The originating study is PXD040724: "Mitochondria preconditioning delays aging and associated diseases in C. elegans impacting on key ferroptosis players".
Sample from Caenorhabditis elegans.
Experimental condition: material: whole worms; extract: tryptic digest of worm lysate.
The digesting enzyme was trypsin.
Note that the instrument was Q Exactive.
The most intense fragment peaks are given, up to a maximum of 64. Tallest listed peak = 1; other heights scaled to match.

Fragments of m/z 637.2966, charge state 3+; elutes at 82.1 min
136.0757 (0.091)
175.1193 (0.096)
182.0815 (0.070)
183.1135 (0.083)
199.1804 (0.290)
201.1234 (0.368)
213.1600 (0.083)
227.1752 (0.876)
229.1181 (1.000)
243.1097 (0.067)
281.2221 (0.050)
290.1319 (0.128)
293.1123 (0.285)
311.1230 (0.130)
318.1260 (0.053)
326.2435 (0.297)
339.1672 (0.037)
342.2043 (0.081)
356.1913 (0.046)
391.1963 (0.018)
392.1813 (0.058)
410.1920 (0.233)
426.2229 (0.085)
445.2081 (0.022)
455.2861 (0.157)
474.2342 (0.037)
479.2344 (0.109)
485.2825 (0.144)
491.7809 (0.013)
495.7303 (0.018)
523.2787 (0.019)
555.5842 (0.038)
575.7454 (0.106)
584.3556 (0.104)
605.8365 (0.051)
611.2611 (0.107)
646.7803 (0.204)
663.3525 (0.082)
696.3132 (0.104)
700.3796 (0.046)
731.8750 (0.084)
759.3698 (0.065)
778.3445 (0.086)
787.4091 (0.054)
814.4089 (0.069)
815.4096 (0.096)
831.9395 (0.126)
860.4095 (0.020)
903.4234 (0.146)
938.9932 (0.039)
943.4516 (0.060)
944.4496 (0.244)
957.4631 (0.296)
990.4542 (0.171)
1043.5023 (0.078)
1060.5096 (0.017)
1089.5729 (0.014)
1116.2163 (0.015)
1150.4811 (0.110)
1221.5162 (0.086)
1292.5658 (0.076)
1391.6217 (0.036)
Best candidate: LNQYVAAC(cam)SGSFWNHR (0.99)
Modifications: carbamidomethylation on C8 | Formula: C84H120N26O24S | Mass error: -0.5 ppm | Bond coverage: 10 of 15 | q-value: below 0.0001 | Protein: C-type LECtin (hrg-11.3, G5ECR0) | Taxon: Caenorhabditis elegans | Precursor neutral mass: 1908.868 Da
Fragment matches:
136.0757 (0.091) [imm(Y)]
175.1193 (0.096) [y1]
182.0815 (0.070) [unassigned]
183.1135 (0.083) [unassigned]
199.1804 (0.290) [unassigned]
201.1234 (0.368) [unassigned]
213.1600 (0.083) [unassigned]
227.1752 (0.876) [unassigned]
229.1181 (1.000) [unassigned]
243.1097 (0.067) [unassigned]
281.2221 (0.050) [unassigned]
290.1319 (0.128) [unassigned]
293.1123 (0.285) [unassigned]
311.1230 (0.130) [unassigned]
318.1260 (0.053) [unassigned]
326.2435 (0.297) [unassigned]
339.1672 (0.037) [b3-NH3]
342.2043 (0.081) [unassigned]
356.1913 (0.046) [b3]
391.1963 (0.018) [int(QYV)]
392.1813 (0.058) [unassigned]
410.1920 (0.233) [unassigned]
426.2229 (0.085) [y3]
445.2081 (0.022) [unassigned]
455.2861 (0.157) [unassigned]
474.2342 (0.037) [unassigned]
479.2344 (0.109) [unassigned]
485.2825 (0.144) [unassigned]
491.7809 (0.013) [unassigned]
495.7303 (0.018) [y8²⁺]
523.2787 (0.019) [unassigned]
555.5842 (0.038) [unassigned]
575.7454 (0.106) [y9²⁺]
584.3556 (0.104) [unassigned]
605.8365 (0.051) [unassigned]
611.2611 (0.107) [y10²⁺]
646.7803 (0.204) [y11²⁺]
663.3525 (0.082) [unassigned]
696.3132 (0.104) [y12²⁺]
700.3796 (0.046) [unassigned]
731.8750 (0.084) [unassigned]
759.3698 (0.065) [y5]
778.3445 (0.086) [unassigned]
787.4091 (0.054) [unassigned]
814.4089 (0.069) [unassigned]
815.4096 (0.096) [unassigned]
831.9395 (0.126) [unassigned]
860.4095 (0.020) [unassigned]
903.4234 (0.146) [y7]
938.9932 (0.039) [unassigned]
943.4516 (0.060) [unassigned]
944.4496 (0.244) [unassigned]
957.4631 (0.296) [unassigned]
990.4542 (0.171) [y8]
1043.5023 (0.078) [unassigned]
1060.5096 (0.017) [unassigned]
1089.5729 (0.014) [unassigned]
1116.2163 (0.015) [unassigned]
1150.4811 (0.110) [y9]
1221.5162 (0.086) [y10]
1292.5658 (0.076) [y11]
1391.6217 (0.036) [y12]